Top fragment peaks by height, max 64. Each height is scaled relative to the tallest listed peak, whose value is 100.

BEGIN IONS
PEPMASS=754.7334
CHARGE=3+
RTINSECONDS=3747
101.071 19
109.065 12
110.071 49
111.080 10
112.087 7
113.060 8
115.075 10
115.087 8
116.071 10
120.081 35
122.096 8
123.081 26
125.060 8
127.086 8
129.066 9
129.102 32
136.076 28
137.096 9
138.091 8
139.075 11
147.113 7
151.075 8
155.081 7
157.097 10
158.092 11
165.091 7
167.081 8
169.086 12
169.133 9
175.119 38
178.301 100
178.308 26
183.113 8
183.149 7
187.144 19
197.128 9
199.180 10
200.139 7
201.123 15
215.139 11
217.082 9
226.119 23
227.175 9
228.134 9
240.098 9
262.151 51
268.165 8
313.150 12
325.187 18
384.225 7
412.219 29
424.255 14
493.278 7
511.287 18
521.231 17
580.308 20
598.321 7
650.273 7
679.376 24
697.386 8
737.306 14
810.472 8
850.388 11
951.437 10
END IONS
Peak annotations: 175.119 -> y1 | 262.151 -> y2 | 521.231 -> y5 | 650.273 -> y6 | 737.306 -> y7 | 850.388 -> y8 | 951.437 -> y9 | 313.150 -> b3 | 412.219 -> b4 | 511.287 -> b5 | 598.321 -> b6 | 697.386 -> b7 | 810.472 -> b8 | 158.092 -> y1-NH3 | 167.081 -> b2-H2O | 493.278 -> b5-H2O | 580.308 -> b6-H2O | 679.376 -> b7-H2O | 157.097 -> a2 | 384.225 -> a4 | 325.187 -> internal-PQV | 424.255 -> internal-PQVV | 101.071 -> immonium Q | 112.087 -> immonium R-NH3
Best candidate: SPQVVSVISSTLITLSEGSDSR [0.99]
Modifications: none
Monoisotopic mass: 2261.1751 Da
Precursor mass error: +1.5 ppm
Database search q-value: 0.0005
Neutral mass: 2261.178 Da

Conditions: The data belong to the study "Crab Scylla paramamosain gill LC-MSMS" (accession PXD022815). Taxonomy: Scylla paramamosain. The proteins had been digested by trypsin. Data were collected with HCD fragmentation on Orbitrap Fusion Lumos.